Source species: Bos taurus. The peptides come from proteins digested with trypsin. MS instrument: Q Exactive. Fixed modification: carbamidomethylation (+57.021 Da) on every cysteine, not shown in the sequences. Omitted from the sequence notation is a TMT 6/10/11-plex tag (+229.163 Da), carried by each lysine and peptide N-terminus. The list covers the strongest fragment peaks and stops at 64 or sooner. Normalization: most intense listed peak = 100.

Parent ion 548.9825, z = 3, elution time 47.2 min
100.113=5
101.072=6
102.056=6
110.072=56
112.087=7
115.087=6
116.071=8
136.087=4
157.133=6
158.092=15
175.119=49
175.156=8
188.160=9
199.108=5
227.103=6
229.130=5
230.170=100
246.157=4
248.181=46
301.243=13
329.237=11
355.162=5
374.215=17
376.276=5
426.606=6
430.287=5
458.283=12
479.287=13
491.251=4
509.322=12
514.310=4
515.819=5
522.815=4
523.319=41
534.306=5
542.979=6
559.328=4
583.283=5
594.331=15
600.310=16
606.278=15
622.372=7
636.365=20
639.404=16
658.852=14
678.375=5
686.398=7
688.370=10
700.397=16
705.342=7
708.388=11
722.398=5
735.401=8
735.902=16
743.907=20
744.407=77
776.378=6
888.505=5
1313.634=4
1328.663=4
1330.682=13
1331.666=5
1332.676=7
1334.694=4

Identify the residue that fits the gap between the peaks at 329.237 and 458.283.
gap=129.046; residue=glutamate (E); residue mass=129.043

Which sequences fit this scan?
VETEKPEQAR, 99%

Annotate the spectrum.
101.07: imm(Q) | 102.06: imm(E) | 112.09: imm(R-NH3) | 158.09: y1-NH3 | 175.12: y1 | 229.13: y2-NH3 | 230.17: intact tag | 246.16: y2 | 301.24: a1 | 329.24: b1 | 355.16: int(PEQ) | 374.22: y3 | 430.29: a2 | 458.28: b2 | 479.29: y6^2 | 514.31: b5-H2O^2 | 523.32: b5^2 | 542.98: precursor-H2O^3 | 559.33: b3 | 583.28: y5-NH3 | 594.33: y8^2 | 600.31: y5 | 636.37: b7^2 | 658.85: y9^2 | 688.37: b4 | 700.40: b8^2

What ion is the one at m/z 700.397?
The identity of the m/z 700.397 peak is b8^2: the first 8 residues (VETEKPEQ), charge 2+.

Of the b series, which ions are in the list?
b1, b2, b3, b4, b5, b7 and b8.